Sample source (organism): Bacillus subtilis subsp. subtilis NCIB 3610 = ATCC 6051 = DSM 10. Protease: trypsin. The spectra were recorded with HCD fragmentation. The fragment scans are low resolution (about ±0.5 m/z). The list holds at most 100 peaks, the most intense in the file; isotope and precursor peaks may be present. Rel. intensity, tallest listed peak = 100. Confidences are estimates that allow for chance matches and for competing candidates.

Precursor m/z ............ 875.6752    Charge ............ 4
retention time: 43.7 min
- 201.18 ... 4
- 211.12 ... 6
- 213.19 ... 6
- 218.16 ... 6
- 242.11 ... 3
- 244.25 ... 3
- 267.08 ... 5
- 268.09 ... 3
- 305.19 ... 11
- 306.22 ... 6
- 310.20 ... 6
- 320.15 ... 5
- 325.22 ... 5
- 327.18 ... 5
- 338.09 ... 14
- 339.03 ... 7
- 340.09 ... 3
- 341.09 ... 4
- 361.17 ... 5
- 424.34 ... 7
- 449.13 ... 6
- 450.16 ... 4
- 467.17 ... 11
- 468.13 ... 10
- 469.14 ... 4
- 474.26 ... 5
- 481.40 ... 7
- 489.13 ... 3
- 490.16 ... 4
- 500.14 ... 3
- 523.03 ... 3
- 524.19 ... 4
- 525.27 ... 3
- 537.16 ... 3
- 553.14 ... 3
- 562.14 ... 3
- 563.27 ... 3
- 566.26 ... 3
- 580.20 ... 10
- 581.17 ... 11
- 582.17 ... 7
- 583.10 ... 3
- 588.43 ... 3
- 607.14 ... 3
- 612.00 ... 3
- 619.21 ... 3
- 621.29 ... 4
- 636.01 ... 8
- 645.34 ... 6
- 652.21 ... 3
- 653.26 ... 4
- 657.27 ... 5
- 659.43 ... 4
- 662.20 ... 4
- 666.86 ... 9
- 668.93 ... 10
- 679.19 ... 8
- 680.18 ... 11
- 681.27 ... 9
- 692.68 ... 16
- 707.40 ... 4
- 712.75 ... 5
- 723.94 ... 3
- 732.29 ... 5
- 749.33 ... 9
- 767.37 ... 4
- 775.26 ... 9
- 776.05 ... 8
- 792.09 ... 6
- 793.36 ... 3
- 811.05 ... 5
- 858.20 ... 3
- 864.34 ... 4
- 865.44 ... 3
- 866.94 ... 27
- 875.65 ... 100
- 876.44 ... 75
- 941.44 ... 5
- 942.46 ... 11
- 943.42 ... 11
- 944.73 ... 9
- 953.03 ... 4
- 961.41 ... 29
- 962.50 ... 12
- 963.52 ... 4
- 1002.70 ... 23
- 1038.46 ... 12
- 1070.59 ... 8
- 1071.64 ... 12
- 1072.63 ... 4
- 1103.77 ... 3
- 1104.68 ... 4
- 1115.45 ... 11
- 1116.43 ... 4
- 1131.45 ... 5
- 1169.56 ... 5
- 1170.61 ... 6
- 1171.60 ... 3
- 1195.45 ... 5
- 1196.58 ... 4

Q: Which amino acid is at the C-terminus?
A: R, that is, arginine.

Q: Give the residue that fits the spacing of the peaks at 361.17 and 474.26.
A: Observed 113.09, residue mass 113.08, matched to leucine or isoleucine (L/I).

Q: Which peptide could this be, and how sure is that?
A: VAAEEVENHLLAHPAVHDAAMVSM[Oxidation]PDQFLGER
Reliability: 0.95

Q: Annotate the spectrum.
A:
* 242.11 = b3
* 361.17 = y3
* 474.26 = y4
* 500.14 = b5
* 621.29 = y5
* 668.93 = b19^3
* 692.68 = b20^3
* 707.40 = b13^2
* 749.33 = y6
* 864.34 = y7
* 961.41 = y8
* 962.50 = y8 iso1
* 1002.70 = b19^2
* 1038.46 = b20^2
* 1195.45 = y10

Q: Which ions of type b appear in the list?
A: b3, b5, b13, b19 and b20.